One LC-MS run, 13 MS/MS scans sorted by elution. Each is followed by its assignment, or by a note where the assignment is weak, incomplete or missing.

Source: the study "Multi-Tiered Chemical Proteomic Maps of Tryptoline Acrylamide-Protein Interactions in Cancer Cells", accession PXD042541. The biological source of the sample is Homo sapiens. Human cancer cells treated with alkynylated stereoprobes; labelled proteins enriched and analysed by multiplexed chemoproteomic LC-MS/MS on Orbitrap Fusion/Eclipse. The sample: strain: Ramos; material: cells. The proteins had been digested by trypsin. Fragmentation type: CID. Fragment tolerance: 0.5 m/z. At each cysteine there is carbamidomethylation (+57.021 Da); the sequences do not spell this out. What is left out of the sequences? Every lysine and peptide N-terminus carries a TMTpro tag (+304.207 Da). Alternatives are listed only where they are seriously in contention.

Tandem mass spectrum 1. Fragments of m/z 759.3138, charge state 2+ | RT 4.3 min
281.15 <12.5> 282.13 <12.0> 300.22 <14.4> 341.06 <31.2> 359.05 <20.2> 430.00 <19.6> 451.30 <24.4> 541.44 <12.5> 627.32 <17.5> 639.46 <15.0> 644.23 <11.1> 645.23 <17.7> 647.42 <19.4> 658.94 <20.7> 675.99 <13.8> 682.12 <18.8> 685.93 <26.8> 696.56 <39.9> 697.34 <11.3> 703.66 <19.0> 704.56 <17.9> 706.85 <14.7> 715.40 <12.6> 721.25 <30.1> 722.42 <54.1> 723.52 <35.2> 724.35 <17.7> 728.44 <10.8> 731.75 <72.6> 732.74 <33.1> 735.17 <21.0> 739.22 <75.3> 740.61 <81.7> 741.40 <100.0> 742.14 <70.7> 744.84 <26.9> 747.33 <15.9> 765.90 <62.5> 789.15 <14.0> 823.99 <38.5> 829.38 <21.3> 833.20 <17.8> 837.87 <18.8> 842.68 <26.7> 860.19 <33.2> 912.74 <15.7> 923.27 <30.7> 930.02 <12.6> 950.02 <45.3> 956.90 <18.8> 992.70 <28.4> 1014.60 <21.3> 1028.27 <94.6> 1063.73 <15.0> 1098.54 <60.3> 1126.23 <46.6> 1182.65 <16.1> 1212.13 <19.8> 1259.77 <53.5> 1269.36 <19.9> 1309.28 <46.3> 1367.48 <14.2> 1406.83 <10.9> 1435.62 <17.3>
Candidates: no peptide assigned
Measured neutral mass: 1516.613 Da

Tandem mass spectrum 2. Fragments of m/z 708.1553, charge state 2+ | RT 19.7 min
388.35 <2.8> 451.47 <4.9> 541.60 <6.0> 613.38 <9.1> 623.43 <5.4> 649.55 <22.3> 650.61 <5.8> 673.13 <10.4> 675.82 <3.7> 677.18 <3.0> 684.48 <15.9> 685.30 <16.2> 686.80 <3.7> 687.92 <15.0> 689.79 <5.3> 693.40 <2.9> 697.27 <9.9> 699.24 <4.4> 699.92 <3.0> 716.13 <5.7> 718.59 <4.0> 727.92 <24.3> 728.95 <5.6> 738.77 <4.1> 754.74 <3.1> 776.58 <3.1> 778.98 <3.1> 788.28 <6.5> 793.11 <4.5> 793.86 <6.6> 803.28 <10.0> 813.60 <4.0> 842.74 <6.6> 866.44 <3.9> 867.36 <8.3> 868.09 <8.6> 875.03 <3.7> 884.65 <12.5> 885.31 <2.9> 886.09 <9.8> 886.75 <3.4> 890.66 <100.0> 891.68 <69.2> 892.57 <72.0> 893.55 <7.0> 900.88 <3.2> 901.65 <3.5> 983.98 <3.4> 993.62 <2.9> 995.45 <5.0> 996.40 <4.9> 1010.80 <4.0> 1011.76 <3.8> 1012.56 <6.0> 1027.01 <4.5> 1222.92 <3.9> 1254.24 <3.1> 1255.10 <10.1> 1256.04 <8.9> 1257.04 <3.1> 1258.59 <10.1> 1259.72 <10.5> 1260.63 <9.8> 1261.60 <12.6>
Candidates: unidentified
Measured neutral mass: 1414.296 Da

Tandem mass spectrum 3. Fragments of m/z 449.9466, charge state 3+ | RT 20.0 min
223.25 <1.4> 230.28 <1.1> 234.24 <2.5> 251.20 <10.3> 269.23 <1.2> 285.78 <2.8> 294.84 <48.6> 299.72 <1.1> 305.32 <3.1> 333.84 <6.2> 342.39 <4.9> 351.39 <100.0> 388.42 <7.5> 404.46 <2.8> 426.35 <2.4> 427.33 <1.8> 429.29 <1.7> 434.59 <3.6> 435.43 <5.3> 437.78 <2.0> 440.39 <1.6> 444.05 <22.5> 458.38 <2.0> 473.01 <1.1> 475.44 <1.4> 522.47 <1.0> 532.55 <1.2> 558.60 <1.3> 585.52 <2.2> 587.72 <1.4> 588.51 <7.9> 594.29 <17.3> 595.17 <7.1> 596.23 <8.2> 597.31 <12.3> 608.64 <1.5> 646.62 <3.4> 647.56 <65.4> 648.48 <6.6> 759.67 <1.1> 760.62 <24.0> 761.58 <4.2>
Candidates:
- VAGDLHK | toss-up, 50%
Measured neutral mass: 1346.818 Da
Peak labels: 588.51 -> y2; 294.84 -> y2^2; 351.39 -> y3^2; 404.46 -> b1; 647.56 -> b4; 760.62 -> b5; 444.05 -> parent-18^3; 648.48 -> b4 13C; 761.58 -> b5 13C

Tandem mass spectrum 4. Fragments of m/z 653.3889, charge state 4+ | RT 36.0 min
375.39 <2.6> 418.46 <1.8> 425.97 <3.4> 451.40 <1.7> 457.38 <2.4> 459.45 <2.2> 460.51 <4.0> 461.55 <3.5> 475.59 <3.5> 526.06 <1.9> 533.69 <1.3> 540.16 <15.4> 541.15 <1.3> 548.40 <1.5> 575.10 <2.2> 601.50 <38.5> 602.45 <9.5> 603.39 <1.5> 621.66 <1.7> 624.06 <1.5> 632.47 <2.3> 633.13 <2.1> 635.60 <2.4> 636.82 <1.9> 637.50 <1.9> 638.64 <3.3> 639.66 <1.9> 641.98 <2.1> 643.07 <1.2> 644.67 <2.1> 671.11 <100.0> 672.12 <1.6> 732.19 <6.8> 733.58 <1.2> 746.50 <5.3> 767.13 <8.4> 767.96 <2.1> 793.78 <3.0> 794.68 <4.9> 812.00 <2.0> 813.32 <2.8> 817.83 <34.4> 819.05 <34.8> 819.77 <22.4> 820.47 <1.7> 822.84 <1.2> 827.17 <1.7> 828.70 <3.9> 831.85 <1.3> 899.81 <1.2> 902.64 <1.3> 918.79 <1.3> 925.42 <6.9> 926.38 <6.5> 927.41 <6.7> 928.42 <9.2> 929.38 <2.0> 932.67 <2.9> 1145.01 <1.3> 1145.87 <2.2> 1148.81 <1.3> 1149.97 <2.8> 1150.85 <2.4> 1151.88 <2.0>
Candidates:
- IKVEPASEKDPESLR | likely, 80%
Measured neutral mass: 2609.526 Da
Peak labels: 375.39 -> y3; 601.50 -> y5; 575.10 -> y7^2; 767.13 -> y11^2; 425.97 -> b2^2; 540.16 -> b4^2; 671.11 -> b10^3; 932.67 -> b3-17; 602.45 -> y5 13C

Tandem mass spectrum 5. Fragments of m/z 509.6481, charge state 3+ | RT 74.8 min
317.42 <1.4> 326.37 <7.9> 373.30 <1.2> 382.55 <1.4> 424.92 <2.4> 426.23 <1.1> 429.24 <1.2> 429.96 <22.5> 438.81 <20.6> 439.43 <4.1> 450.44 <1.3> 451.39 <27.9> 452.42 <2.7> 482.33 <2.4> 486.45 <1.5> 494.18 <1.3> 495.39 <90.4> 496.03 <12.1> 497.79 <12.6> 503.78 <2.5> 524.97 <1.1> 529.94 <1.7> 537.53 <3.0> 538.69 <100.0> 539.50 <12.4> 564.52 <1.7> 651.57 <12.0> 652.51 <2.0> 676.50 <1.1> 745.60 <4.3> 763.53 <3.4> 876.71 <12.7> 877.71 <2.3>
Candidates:
- ELESIISK | very likely, 85%
Modifications: only the fixed ones
Mass error: +0.8 ppm
Measured neutral mass: 1525.922 Da
Peak labels: 451.39 -> y1; 651.57 -> y3; 326.37 -> y3^2; 676.50 -> b3; 763.53 -> b4; 876.71 -> b5; 438.81 -> b5^2; 495.39 -> b6^2; 745.60 -> b4-18; 429.96 -> b5-18^2; 503.78 -> parent-18^3; 452.42 -> y1 13C; 652.51 -> y3 13C; 877.71 -> b5 13C

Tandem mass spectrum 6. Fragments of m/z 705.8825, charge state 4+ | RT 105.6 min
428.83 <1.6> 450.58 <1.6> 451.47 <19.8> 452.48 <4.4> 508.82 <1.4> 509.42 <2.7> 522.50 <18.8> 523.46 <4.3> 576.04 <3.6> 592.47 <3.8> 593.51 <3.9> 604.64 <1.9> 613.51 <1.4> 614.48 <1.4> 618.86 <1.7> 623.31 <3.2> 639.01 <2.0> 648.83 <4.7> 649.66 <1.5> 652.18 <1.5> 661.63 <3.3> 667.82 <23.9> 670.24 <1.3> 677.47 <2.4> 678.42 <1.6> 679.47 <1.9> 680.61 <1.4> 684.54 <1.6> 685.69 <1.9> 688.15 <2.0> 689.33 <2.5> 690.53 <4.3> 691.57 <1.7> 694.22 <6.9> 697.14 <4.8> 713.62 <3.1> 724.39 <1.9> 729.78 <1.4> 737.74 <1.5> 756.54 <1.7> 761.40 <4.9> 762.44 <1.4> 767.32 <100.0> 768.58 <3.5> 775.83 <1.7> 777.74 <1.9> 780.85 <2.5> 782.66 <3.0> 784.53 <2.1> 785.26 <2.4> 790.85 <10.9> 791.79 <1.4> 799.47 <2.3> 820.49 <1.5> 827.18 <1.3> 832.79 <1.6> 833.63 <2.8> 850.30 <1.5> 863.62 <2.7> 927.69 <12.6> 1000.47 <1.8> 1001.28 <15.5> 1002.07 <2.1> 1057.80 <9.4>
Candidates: unassigned
Measured neutral mass: 2819.501 Da

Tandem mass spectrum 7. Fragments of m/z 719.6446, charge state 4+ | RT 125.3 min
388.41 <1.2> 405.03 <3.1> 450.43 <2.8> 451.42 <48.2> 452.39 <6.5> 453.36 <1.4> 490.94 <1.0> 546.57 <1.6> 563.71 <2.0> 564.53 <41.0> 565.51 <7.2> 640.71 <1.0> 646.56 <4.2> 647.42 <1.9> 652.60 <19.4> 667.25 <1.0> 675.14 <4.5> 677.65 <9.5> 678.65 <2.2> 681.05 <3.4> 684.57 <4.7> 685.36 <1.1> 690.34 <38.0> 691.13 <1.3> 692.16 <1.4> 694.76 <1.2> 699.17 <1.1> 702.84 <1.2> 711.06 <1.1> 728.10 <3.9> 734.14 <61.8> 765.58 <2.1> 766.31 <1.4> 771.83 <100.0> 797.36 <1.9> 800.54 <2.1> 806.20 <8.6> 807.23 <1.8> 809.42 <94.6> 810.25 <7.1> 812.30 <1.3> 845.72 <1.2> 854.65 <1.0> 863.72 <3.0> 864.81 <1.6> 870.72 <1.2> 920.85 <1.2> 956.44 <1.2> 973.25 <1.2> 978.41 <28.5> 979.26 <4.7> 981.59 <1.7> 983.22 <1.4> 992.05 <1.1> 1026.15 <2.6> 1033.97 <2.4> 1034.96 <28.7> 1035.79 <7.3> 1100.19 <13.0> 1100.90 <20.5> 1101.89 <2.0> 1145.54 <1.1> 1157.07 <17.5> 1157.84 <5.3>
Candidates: no reliable match
Measured neutral mass: 2874.549 Da

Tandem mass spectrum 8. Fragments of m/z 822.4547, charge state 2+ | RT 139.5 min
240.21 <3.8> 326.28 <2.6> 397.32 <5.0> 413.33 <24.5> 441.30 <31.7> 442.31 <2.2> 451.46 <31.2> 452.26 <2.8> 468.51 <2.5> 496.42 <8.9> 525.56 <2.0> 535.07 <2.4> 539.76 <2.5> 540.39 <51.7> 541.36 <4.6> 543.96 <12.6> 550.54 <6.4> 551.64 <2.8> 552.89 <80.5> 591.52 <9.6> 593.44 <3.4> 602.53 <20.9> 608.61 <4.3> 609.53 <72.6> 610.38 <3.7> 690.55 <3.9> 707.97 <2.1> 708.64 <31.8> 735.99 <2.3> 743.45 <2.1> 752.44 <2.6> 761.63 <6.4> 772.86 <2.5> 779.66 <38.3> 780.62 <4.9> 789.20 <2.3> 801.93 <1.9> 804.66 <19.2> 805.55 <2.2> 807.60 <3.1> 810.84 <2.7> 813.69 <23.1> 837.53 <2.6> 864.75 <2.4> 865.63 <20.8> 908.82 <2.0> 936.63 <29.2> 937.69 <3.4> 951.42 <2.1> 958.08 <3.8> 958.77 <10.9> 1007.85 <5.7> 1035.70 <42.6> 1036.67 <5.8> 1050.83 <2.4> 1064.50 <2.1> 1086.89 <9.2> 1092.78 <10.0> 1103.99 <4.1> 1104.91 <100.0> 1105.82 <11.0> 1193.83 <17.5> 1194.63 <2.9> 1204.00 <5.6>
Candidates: no peptide assigned
Measured neutral mass: 1642.895 Da

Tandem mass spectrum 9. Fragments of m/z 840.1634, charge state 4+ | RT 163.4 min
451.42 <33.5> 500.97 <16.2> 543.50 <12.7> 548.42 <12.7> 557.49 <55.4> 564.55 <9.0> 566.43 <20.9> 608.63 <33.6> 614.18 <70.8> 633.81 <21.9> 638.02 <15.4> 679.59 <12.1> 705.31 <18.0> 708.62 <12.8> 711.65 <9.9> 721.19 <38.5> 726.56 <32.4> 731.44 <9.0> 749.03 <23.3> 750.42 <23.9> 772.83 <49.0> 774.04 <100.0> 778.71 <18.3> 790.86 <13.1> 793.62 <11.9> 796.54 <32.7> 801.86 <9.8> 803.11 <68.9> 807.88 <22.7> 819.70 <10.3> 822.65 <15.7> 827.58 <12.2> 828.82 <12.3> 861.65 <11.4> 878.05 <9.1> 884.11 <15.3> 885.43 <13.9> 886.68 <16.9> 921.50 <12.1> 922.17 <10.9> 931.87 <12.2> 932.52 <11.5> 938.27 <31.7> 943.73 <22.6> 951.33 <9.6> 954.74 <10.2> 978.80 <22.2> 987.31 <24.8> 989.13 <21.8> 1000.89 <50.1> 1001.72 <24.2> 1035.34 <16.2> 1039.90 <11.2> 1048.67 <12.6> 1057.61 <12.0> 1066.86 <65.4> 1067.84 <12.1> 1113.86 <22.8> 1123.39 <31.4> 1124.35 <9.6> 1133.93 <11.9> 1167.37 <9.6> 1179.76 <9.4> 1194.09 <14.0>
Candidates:
- ATDFFGGILMNNTTDVEMAAIDCDK | very likely, 90%
Modifications: only the fixed ones
Mass error: +0.6 ppm
Measured neutral mass: 3356.624 Da
Peak labels: 451.42 -> y1; 566.43 -> y2; 726.56 -> y3; 954.74 -> y5; 1066.86 -> y16^2; 1123.39 -> y17^2; 1179.76 -> y18^2; 886.68 -> b5; 943.73 -> b6; 1113.86 -> b8; 793.62 -> b12^2; 1167.37 -> b19^2; 564.55 -> a3; 1000.89 -> b7 or y15^2

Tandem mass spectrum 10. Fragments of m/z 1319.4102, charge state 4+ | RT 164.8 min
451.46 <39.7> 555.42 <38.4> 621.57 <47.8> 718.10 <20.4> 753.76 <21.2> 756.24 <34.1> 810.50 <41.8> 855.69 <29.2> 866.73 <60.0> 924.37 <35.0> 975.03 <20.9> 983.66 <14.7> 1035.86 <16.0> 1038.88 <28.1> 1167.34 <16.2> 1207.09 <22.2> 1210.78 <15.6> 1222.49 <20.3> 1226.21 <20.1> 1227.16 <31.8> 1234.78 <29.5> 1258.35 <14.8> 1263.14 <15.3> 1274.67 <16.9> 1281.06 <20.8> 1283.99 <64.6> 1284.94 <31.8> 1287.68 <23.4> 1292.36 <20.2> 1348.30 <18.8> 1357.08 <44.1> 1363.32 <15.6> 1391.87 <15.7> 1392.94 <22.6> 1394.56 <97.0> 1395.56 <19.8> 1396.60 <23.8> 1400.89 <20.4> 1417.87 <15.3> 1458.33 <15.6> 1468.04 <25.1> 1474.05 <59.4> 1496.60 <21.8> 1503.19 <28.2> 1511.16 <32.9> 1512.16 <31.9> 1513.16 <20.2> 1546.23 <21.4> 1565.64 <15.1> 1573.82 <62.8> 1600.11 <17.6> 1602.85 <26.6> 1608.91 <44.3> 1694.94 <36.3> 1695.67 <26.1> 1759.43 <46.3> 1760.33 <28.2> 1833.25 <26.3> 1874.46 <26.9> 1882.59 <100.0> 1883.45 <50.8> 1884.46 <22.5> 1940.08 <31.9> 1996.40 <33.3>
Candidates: unassigned
Measured neutral mass: 5273.612 Da

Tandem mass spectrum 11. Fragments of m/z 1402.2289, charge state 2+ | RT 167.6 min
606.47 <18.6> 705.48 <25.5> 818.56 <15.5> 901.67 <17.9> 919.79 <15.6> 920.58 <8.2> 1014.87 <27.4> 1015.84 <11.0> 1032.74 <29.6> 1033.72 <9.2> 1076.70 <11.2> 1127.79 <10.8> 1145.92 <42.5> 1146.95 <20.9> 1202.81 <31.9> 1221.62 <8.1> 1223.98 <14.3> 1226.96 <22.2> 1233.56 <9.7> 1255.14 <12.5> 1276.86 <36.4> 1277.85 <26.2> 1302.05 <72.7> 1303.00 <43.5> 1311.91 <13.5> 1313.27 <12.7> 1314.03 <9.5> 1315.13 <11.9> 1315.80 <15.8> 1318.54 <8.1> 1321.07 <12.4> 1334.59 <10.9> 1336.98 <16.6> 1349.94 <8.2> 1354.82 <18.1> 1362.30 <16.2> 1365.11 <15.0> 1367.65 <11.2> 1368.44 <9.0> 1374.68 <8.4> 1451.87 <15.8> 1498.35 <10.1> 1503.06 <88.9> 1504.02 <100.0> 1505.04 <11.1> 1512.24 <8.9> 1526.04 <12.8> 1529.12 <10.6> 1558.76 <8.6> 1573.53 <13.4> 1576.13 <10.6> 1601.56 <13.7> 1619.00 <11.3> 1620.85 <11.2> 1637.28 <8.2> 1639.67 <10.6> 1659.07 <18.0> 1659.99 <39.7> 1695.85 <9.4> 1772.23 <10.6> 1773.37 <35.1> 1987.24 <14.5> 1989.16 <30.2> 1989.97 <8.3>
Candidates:
- EGDVITIIGVPEPGWFEGELEGR | very likely, 90%
Modifications: only the fixed ones
Mass error: +1.1 ppm
Measured neutral mass: 2802.443 Da
Peak labels: 1276.86 -> y11; 1503.06 -> y13; 1659.07 -> y15; 1772.23 -> y16; 606.47 -> b3; 705.48 -> b4; 818.56 -> b5; 919.79 -> b6; 1032.74 -> b7; 1145.92 -> b8; 1202.81 -> b9; 1302.05 -> b10; 901.67 -> b6-18; 1014.87 -> b7-18; 1127.79 -> b8-18; 1015.84 -> b7-18 13C; 1033.72 -> b7 13C; 1146.95 -> b8 13C; 1277.85 -> y11 13C; 1303.00 -> b10 13C; 1504.02 -> y13 13C

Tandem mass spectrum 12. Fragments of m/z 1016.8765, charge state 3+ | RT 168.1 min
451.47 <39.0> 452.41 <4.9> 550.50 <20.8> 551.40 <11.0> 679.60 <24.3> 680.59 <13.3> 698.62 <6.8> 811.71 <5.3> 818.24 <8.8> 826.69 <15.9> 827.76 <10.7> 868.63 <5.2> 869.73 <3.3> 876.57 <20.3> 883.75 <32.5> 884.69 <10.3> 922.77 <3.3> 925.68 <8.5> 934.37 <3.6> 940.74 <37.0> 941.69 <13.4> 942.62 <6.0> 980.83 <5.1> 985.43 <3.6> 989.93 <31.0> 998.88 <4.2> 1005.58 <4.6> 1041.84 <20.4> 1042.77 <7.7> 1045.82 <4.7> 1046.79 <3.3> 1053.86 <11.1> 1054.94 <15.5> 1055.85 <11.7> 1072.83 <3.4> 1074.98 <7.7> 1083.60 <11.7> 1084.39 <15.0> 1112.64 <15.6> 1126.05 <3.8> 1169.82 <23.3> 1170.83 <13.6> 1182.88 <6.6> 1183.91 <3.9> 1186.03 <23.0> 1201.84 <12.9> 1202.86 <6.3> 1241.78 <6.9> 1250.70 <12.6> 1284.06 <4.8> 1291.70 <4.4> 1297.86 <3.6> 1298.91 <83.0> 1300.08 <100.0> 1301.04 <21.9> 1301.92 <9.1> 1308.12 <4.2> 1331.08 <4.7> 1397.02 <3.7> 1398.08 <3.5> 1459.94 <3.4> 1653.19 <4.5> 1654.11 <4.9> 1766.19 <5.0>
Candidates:
- VFM[+15.9949]EDVGAEPGSILTELGGFEVK | near certain, 99%
Modifications: oxidation on M3
Mass error: +1.8 ppm
Measured neutral mass: 3047.608 Da
Peak labels: 451.47 -> y1; 550.50 -> y2; 679.60 -> y3; 826.69 -> y4; 883.75 -> y5; 940.74 -> y6; 1053.86 -> y7; 1182.88 -> y8; 1284.06 -> y9; 1397.02 -> y10; 698.62 -> b3; 1041.84 -> b6; 1169.82 -> b8; 1298.91 -> b9; 1766.19 -> b14; 934.37 -> b15^2; 998.88 -> b16^2; 1083.60 -> b18^2; 1186.03 -> b20^2; 1300.08 -> b22^2; 922.77 -> y6-18; 818.24 -> b13-18^2; 989.93 -> b16-18^2; 1074.98 -> b18-18^2; 452.41 -> y1 13C; 884.69 -> y5 13C; 941.69 -> y6 13C; 1042.77 -> b6 13C; 1170.83 -> b8 13C; 1183.91 -> y8 13C; 1398.08 -> y10 13C

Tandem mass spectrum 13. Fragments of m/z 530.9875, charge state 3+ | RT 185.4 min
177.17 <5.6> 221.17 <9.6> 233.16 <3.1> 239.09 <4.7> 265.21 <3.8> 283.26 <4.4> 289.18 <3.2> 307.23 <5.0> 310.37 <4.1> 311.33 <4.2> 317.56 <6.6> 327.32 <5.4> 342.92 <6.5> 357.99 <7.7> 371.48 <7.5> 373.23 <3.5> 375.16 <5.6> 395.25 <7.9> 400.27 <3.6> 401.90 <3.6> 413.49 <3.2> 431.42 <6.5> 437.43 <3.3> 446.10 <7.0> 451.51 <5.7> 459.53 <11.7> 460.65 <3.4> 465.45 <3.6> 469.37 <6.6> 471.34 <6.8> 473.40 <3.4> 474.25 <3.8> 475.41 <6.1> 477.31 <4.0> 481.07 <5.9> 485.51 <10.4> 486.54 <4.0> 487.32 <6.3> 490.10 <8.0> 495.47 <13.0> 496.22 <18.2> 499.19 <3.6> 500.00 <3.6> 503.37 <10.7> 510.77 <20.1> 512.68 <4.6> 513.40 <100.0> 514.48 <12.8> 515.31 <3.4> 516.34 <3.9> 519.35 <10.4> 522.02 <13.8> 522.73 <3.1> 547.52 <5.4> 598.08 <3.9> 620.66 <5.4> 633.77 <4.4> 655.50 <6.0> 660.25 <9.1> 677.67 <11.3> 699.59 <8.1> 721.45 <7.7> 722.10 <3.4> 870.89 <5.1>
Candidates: not identified
Measured neutral mass: 1589.941 Da